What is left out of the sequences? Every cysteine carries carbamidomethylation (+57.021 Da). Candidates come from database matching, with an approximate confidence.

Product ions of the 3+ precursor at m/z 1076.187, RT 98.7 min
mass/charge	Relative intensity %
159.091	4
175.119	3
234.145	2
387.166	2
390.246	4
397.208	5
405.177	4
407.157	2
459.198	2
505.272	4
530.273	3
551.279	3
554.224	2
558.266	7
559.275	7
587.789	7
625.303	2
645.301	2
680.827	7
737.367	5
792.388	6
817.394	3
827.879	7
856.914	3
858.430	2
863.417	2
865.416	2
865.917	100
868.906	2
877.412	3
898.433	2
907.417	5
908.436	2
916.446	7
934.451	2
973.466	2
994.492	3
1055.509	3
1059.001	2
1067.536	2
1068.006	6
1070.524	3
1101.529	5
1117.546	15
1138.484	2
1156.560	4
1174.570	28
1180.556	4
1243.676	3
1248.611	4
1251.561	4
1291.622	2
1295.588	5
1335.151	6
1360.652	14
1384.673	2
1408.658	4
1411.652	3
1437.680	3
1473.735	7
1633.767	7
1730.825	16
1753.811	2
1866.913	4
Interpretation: FSSHVSGTLGQFYQDVLWGPLDTADDSKR
P(correct): 99%
Also possible: none
Molecular formula: C144H212N38O47; Monoisotopic mass: 3225.5367 Da; Share of listed intensity explained: 52%; Bonds covered: 18 of 28; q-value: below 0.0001; Protein: Inter-alpha-trypsin inhibitor heavy chain H4 (ITIH4, Q3T052); Residues: 853-881; Organism: Bos taurus; Measured neutral mass: 3225.539 Da; Order not shown by the fragments: F1-H4, G7-L9, Q14-D15, P20-L21, T23-D25, S27-K28
Peaks accounted for:
y1: 175.119
y3: 390.246
y4: 505.272
y7: 792.388
y8: 907.417
y10: 1117.546
y10^2: 559.275
y11: 1174.570
y11^2: 587.789
y12: 1360.652
y12^2: 680.827
y13: 1473.735
y13^2: 737.367
y16^2: 908.436
y23^2: 1291.622
y24^2: 1335.151
y25^2: 1384.673
b4: 459.198
b5: 558.266
b6: 645.301
b9: 916.446
b10: 973.466
b11: 1101.529
b11^2: 551.279
b12: 1248.611
b13: 1411.652
b15^2: 827.879
b16: 1753.811
b16^2: 877.412
b17: 1866.913
b19^2: 1055.509
y11-H2O: 1156.560
b9-H2O: 898.433
b16-NH3^2: 868.906
a5: 530.273
p-NH3^3: 1070.524
int(YQD): 407.157
int(FYQD): 554.224
imm. W: 159.091
Probably co-isolated: YGTTPPQLDADSSYFLYSK [z=2] - y2 234.145, y3 397.208, b8 858.430, y8 994.492, y10 1180.556, y12 1408.658, y14 1633.767, y15 1730.825

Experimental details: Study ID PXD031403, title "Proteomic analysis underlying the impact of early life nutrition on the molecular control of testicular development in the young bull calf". The material is from Bos taurus. Sample conditions: material: testes parenchyma. The sample was digested using trypsin. These are HCD spectra acquired on Q Exactive.